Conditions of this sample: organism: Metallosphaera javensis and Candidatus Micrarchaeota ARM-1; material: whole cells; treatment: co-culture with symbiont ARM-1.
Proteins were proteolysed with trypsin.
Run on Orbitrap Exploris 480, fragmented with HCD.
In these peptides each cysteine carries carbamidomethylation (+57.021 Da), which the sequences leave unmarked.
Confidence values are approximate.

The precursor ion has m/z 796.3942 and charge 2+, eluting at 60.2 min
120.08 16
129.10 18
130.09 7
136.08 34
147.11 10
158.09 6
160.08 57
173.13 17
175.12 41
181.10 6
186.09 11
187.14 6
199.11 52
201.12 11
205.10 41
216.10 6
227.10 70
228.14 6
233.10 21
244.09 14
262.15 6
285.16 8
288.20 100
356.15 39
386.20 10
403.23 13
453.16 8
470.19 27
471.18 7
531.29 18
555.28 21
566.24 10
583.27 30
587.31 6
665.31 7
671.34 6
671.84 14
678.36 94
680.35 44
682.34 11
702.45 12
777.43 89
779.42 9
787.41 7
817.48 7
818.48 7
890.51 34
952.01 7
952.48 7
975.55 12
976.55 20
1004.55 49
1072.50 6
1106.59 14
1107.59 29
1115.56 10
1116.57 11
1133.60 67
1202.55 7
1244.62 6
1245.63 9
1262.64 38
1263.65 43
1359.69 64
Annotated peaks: 175.12 y1+ +R; 288.20 y2+ +L; 403.23 y3+ +D; 531.29 y4+ +Q; 678.36 y5+ +F; 777.43 y6+ +V; 890.51 y7+ +L; 1004.55 y8+ +N; 1133.60 y9+ +E; 1262.64 y10+ +E; 1359.69 y11+ +P; 680.35 y11++; 233.10 b2+ +MT; 158.09 y1-NH3+; 386.20 y3-NH3+; 1116.57 y9-NH3+; 1244.62 y10-H2O+; 671.34 y11-H2O++; 671.84 y11-NH3++; 205.10 a2+; 181.10 int TP-H2O; 199.11 int TP; 216.10 int EN-CO; 227.10 int PE; 228.14 int NL; 244.09 int EN; 356.15 int PEE; 470.19 int PEEN; 583.27 int PEENL; 682.34 int PEENLV; 120.08 imm F; 1245.63 y10-H2O+ iso1; 1263.65 y10+ iso1
Suggested sequence: MTPEENLVFQDLR
Assignment confidence: 99%
Elemental formula: C69H110N18O23S
Calculated monoisotopic mass: 1590.7712 Da
Share of listed intensity explained: 73%
Precursor neutral mass: 1590.774 Da
Order taken from the database: M1-T2